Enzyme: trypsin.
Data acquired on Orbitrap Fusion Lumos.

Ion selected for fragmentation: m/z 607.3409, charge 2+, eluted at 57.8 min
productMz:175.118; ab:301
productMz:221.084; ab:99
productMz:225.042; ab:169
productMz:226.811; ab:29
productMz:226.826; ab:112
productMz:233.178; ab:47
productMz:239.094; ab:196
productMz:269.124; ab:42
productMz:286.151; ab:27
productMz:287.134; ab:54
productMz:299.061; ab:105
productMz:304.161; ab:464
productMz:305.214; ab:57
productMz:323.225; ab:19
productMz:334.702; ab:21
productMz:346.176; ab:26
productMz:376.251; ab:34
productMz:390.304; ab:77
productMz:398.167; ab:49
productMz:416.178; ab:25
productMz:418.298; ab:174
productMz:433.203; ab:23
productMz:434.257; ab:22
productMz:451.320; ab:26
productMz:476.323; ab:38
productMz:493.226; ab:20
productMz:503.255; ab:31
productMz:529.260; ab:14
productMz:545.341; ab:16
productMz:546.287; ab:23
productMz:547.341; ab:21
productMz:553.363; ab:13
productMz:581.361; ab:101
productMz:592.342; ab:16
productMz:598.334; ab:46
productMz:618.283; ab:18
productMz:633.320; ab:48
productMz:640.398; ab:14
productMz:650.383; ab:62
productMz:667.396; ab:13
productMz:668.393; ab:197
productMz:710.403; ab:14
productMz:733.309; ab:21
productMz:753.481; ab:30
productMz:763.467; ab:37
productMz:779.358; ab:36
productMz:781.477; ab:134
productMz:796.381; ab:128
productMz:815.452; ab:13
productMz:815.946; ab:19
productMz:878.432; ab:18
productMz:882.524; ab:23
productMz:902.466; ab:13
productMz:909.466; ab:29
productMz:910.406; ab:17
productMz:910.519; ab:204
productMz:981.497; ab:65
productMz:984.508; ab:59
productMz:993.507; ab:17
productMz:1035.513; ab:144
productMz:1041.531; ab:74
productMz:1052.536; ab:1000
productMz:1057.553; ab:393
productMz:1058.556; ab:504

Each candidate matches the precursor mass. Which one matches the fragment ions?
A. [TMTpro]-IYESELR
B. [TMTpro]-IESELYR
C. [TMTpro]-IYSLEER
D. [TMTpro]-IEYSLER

C. b and y ions matched: 6 for A, 4 for B, 11 for C and 7 for D.

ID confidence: fairly confident, 90%
Could also be: [TMTpro]-IYSIEER, doubtful, 5%
Explained peaks for the leading candidate:
y1	175.118
y2-H2O	286.151
y2-NH3	287.134
y2	304.161
intact tag	305.214
a1	390.304
y3-NH3	416.178
b1	418.298
y3	433.203
int(YSLE)	493.226
y4-NH3	529.260
y4	546.287
a2	553.363
b2	581.361
parent-H2O(2+)	598.334
y5	633.320
a3	640.398
b3-H2O	650.383
b3	668.393
a4	753.481
b4-H2O	763.467
y6-NH3	779.358
b4	781.477
y6	796.381
a5	882.524
b5	910.519